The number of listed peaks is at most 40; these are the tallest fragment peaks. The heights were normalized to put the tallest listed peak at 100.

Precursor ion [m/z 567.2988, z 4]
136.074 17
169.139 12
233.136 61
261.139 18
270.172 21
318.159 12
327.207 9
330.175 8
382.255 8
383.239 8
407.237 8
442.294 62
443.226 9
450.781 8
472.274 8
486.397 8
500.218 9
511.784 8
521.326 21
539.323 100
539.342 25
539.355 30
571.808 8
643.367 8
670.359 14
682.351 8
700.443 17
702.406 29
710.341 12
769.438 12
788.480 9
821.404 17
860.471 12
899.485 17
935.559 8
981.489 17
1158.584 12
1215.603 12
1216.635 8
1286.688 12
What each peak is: y(4) = 442.294, y(5) = 539.323, y(5)^2 = 270.172, y(6) = 702.406, y(8) = 860.471, b(2) = 261.139, b(10) = 1158.584, a(2) = 233.136, a(3) = 330.175, internal-PTK = 327.207, internal-PTKPM(ox)V = 670.359, immonium Y = 136.074
Candidates: {"M(ox)IPTKPM(ox)VVETFSAYPPLGR": 0.90}
Precursor error: +5.4 ppm
Bond coverage: 6 of 19
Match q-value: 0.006
Precursor neutral mass: 2265.166 Da

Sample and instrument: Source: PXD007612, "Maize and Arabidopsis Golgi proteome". Species listed for the study: Arabidopsis thaliana and Zea mays. Proteins were digested with trypsin. The mass spectrometer used for acquisition was TripleTOF 5600.